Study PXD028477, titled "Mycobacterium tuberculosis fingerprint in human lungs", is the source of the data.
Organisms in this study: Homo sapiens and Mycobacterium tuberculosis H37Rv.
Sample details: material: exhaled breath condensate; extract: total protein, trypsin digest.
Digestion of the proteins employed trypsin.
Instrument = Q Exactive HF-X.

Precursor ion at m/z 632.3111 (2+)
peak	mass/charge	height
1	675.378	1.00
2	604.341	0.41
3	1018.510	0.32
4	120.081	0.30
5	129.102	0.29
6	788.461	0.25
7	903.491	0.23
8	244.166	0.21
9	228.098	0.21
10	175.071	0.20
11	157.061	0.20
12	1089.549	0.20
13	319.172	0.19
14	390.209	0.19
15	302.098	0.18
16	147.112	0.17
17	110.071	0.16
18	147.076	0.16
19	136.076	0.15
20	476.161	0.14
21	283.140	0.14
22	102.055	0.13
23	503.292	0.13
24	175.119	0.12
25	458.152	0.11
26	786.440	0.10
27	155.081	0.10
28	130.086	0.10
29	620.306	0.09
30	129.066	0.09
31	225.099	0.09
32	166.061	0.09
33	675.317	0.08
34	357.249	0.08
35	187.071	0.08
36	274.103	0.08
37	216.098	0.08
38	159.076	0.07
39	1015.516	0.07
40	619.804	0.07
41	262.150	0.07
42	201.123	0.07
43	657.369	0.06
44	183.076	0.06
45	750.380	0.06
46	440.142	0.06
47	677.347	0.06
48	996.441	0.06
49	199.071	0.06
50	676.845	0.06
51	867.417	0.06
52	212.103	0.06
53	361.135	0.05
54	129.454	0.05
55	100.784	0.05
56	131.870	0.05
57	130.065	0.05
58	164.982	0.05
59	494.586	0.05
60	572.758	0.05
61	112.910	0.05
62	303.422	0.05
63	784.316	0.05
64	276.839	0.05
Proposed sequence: SSADDIATLAGSR
Est. probability: 0.99
Runners-up: none
Modifications: none | Formula: C50H86N16O22 | Theoretical neutral mass: 1262.6103 Da | Error: -2.1 ppm | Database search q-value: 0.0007 | Species: Mycobacterium tuberculosis | Precursor neutral mass: 1262.608 Da | Specificity: one end was not made by the enzyme
Fragment annotation: y7 at 675.378 | y6 at 604.341 | y10 at 1018.510 | y8 at 788.461 | y9 at 903.491 | b3-H2O at 228.098 | b2 at 175.071 | b2-H2O at 157.061 | y11 at 1089.549 | y3 at 319.172 | y4 at 390.209 | ADD internal at 302.098 | a2 at 147.076 | b5 at 476.161 | y5 at 503.292 | y1 at 175.119 | b5-H2O at 458.152 | AG internal at 129.066 | AD internal at 187.071 | SAD internal at 274.103 | AGS internal at 216.098 | SA internal at 159.076 | y2 at 262.150 | y7-H2O at 657.369 | b4 at 361.135